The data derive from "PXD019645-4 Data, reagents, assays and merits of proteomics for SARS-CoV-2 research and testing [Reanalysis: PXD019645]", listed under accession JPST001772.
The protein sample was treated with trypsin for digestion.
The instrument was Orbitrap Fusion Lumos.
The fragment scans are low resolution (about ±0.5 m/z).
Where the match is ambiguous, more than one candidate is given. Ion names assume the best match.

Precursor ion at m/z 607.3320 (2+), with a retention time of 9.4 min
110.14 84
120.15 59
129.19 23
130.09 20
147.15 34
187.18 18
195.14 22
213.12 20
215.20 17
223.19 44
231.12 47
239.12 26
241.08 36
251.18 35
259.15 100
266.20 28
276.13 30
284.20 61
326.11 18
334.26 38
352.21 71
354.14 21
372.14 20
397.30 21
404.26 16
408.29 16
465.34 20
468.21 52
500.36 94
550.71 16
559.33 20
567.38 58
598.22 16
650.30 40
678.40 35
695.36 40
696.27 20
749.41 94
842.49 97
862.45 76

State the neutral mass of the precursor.
By the relation M = (m/z − 1.00728) × 2, M is 1212.649 Da.

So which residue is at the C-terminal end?
The residue is lysine (K).

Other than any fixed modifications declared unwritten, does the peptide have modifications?
The answer is no.

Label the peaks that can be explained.
| m/z | ion |
|---|---|
| 147.15 | y(1) +K |
| 284.20 | y(2) +H |
| 397.30 | y(3) +L |
| 468.21 | y(4) +A |
| 567.38 | y(5) +V |
| 695.36 | y(6) +Q |
| 842.49 | y(7) +F |
| 259.15 | b(2) +EE |
| 372.14 | b(3) +I |
| 129.19 | y(1)-H2O |
| 266.20 | y(2)-H2O |
| 241.08 | b(2)-H2O |
| 354.14 | b(3)-H2O |
| 231.12 | a(2) |
| 598.22 | precursor-H2O²⁺ |
| 110.14 | Imm-H |
| 120.15 | Imm-F |
| 696.27 | y(6) iso1 |

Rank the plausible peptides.
* EEIFQVALHK	very strong